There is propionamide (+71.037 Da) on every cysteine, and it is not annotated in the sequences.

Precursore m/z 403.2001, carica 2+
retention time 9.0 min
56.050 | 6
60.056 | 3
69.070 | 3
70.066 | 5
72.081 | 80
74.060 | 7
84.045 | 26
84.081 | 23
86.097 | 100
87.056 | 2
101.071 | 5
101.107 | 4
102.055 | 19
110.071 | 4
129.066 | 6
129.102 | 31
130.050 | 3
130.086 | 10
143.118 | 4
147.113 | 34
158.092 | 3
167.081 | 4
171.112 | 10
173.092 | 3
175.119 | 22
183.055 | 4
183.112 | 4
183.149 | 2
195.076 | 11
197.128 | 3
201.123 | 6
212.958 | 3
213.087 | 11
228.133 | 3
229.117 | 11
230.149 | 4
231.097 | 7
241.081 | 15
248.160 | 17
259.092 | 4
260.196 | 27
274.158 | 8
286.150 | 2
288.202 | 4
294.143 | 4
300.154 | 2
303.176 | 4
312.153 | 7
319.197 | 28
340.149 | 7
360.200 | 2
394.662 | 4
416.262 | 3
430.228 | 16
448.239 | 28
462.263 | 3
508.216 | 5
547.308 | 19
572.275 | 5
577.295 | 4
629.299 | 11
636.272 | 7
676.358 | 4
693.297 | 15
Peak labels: y1 +K 147.113 | y2 +T 248.160 | y3 +A 319.197 | y4 +E 448.239 | y5 +V 547.308 | y5^2 274.158 | b2 +EE 259.092 | y1-H2O 129.102 | y1-NH3 130.086 | y2-H2O 230.149 | y4-H2O 430.228 | b2-H2O 241.081 | b3-H2O 340.149 | a1 102.055 | a2 231.097 | int(AT) 173.092 | int(EV-CO) 201.123 | int(EV) 229.117 | int(VEA) 300.154 | Imm-V 72.081 | Imm-T 74.060 | Imm-E-H2O 84.045 | Imm-K-NH3 84.081 | Imm-K 101.107
Suggested sequence: EEVEATK (0.99)
Elemental formula: C33H56N8O15; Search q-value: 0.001; Measured neutral mass: 804.386 Da; Stretches of unproven order: none

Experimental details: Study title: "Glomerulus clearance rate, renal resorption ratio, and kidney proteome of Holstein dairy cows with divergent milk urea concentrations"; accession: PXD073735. Organism: Bos taurus. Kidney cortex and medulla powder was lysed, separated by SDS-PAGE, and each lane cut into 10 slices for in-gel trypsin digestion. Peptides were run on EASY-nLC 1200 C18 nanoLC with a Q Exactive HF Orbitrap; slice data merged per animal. Conditions of this sample: strain: German Holstein; material: kidney cortex and medulla; medium: total mixed ration, 15% crude protein. Enzyme: trypsin. The mass spectrometer used for acquisition was Q Exactive HF.